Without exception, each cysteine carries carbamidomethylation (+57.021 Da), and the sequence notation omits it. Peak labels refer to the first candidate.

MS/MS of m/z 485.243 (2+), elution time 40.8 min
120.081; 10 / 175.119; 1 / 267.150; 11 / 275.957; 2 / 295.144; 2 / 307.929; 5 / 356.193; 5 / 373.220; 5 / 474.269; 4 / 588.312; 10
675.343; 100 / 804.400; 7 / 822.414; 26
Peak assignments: 175.119 -> y1; 373.220 -> y3; 474.269 -> y4; 588.312 -> y5; 675.343 -> y6; 822.414 -> y7; 295.144 -> b2; 356.193 -> y3-NH3; 804.400 -> y7-H2O; 267.150 -> a2; 120.081 -> immonium F
Leading candidate: FFSNTPTR, probability 99%
PTMs: none
Formula: C44H64N12O13
Monoisotopic mass: 968.4716 Da
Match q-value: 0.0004
Protein match: Collagen alpha-3(VI) chain (COL6A3, P12111)
Protein positions: 2514-2521
Precursor neutral mass: 968.471 Da
Cleavage: one end was not made by the enzyme
Stretches of unproven order: P6-T7

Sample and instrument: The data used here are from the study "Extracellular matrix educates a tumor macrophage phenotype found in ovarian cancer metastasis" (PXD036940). Organism of origin: Homo sapiens. Recorded for this sample: clinical group: ovarian cancer metastasis; extract: ECM enrichment, urea solubilization, trypsin digest. For digestion, trypsin was used. The mass spectrometer used for acquisition was Q Exactive.